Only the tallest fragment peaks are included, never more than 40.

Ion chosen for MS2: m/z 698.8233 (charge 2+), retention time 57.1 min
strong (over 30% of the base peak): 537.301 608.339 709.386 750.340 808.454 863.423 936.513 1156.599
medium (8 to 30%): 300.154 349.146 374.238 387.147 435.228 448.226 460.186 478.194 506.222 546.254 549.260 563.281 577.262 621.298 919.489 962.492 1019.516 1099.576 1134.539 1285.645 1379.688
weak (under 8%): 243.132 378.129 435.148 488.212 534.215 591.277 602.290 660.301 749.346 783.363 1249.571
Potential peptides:
1. FDDGVLEADYPR, probability 99%
PTMs: none
Elemental formula: C62H89N15O22
Intensity explained: 33%
Backbone bonds with an ion: 8 of 11
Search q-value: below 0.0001
Measured neutral mass: 1395.632 Da
Residues whose order the peaks leave open: A8-D9, Y10-R12
Peak identities:
* 378.129 = b(3)
* 387.147 = int(DDGV)
* 435.148 = b(4)
* 435.228 = y(3)
* 506.222 = a(5)
* 534.215 = b(5)
* 621.298 = y(5)
* 750.340 = y(6)
* 863.423 = y(7)
* 962.492 = y(8)
* 1019.516 = y(9)
* 1134.539 = y(10)
* 1249.571 = y(11)

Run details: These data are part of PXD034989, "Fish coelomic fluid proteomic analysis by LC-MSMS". Enzymatic digestion was performed using trypsin. These spectra were measured on timsTOF Pro.